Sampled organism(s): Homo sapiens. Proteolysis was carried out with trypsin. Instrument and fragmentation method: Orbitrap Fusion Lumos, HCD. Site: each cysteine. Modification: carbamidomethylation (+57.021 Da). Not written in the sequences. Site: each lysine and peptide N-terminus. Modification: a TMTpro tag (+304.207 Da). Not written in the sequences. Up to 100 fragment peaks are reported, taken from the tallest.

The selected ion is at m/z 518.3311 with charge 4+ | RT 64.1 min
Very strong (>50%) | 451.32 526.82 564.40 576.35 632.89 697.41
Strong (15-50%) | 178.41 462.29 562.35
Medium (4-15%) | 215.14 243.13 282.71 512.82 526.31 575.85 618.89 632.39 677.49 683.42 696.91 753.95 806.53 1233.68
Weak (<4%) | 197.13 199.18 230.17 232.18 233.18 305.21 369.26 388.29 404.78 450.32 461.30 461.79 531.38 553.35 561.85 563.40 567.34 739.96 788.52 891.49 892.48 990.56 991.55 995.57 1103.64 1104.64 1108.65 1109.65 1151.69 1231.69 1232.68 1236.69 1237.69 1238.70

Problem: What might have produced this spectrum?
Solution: KADEVLEILK 0.99

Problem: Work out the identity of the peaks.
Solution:
451.32,y1
564.40,y2
282.71,y2^2
677.49,y3
806.53,y4
369.26,b1^2
404.78,b2^2
462.29,b3^2
526.82,b4^2
1151.69,b5
576.35,b5^2
632.89,b6^2
697.41,b7^2
753.95,b8^2
788.52,y4-H2O
567.34,b5-H2O^2
215.14,int. LE-CO
243.13,int. LE
305.21,tag ion